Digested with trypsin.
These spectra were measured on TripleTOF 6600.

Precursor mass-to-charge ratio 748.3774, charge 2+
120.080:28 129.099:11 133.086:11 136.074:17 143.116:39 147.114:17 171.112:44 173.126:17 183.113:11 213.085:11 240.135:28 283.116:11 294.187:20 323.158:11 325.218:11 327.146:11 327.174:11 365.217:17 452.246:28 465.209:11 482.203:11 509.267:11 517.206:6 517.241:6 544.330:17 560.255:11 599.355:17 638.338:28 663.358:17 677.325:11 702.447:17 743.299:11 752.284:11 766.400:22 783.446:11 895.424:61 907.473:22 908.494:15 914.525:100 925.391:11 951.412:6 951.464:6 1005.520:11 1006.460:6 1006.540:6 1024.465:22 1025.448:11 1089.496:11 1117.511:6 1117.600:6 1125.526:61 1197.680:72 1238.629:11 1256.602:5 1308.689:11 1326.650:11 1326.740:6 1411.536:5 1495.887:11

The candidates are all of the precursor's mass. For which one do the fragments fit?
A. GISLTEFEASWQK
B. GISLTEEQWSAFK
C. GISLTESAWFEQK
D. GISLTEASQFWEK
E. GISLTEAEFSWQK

B = GISLTEEQWSAFK.

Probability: 99%
Ions assigned:
147.114	y1
294.187	y2
365.217	y3
452.246	y4
638.338	y5
766.400	y6
895.424	y7
1024.465	y8
1125.526	y9
1238.629	y10
171.112	b2
1006.460	y8-18
240.135	b3-18
143.116	a2
120.080	immonium F